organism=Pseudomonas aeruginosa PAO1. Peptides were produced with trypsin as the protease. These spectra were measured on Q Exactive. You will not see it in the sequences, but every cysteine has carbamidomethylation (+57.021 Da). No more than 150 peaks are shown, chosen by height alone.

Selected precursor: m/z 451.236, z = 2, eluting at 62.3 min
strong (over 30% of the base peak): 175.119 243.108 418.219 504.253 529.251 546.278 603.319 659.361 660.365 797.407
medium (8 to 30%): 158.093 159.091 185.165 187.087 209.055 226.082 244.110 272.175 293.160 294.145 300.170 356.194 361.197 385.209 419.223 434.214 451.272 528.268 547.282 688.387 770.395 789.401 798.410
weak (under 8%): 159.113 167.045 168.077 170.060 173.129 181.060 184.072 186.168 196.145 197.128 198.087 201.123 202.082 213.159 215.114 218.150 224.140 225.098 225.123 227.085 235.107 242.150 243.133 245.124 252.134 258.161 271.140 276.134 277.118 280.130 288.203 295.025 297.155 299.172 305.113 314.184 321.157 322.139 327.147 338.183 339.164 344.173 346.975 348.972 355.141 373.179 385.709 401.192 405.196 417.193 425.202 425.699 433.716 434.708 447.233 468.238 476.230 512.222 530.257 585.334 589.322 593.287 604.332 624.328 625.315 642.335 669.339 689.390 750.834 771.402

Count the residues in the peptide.
Number of residues: 7.

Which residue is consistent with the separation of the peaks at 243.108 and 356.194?
A gap of 113.086 fits leucine or isoleucine (L/I), residue mass 113.084.

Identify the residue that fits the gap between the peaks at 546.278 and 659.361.
Spacing 113.083 -> leucine or isoleucine (L/I), residue mass 113.084.

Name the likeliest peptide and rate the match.
- NQLQGWR - secure

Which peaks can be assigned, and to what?
y1-NH3 158.093
W immonium 159.091
y1 175.119
a2 215.114
b2-H2O 225.098
b2-NH3 226.082
b2-NH3 isotope 227.085
internal-QL 242.150
b2 243.108
internal-GW 244.110
internal-LQG 299.172
b3-H2O 338.183
b3-NH3 339.164
y2-NH3 344.173
b3 356.194
y2 361.197
y3-NH3 401.192
y3 418.219
y3 isotope 419.223
y4-H2O 528.268
y4-NH3 529.251
y4-NH3 isotope 530.257
y4 546.278
y4 isotope 547.282
y5-NH3 642.335
y5 659.361
y5 isotope 660.365
y6-NH3 770.395
y6-NH3 isotope 771.402

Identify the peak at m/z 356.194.
The ion b3 accounts for m/z 356.194: the first 3 residues (NQL), charge 1+.

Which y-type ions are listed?
y1, y2, y3, y4 and y5.

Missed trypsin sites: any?
None were missed.